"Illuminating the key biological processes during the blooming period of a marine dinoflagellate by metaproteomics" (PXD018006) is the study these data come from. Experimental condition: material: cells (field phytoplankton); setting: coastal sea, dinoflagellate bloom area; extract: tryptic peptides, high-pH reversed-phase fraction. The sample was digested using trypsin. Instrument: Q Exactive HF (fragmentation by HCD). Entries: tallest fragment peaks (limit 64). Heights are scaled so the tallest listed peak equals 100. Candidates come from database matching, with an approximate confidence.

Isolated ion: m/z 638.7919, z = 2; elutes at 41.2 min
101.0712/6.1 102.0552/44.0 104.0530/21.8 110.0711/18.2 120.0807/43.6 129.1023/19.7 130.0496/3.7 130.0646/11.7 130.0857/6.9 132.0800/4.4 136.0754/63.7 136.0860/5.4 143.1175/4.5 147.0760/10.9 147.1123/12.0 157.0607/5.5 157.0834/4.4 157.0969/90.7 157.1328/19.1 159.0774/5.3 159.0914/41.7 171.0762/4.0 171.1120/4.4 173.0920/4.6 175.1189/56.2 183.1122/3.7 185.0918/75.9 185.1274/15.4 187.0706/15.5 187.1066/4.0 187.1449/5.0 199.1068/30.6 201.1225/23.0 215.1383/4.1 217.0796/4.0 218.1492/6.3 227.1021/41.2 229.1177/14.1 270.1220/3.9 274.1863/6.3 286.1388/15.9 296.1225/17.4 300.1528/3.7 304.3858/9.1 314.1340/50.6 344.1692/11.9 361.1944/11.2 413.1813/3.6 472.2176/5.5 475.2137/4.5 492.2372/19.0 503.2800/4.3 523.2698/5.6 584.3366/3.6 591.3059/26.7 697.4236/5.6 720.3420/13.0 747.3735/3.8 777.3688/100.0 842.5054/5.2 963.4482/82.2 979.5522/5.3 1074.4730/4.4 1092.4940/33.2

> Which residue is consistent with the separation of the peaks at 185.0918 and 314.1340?
Measured gap 129.0422 versus residue mass 129.0426: a match to glutamate (E).

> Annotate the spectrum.
175.12 = y1; 361.19 = y2; 492.24 = y3; 591.31 = y4; 720.34 = y5; 777.37 = y6; 963.45 = y7; 1092.49 = y8; 185.09 = b2; 314.13 = b3; 344.17 = y2-NH3; 475.21 = y3-NH3; 1074.47 = y8-H2O; 296.12 = b3-H2O; 157.10 = a2; 286.14 = a3; 159.08 = internal GE-CO; 187.07 = internal GE; 199.11 = internal PE-CO; 201.12 = internal EV-CO; 227.10 = internal PE; 229.12 = internal EV; 413.18 = internal PEW; 472.22 = internal WGEV; 102.06 = imm(E); 104.05 = imm(M); 159.09 = imm(W)

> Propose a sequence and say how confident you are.
SPEWGEVMWR
Match confidence: high, 99%

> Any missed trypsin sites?
None were missed.

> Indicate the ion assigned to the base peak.
It is y6 at m/z 777.3688: the last 6 residues (GEVMWR), charge 1+.

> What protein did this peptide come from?
Uncharacterized protein (PCOR1329_LOCUS80539, A0ABN9Y161, Prorocentrum cordatum), residues 21 to 30.

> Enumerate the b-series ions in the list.
b2 and b3.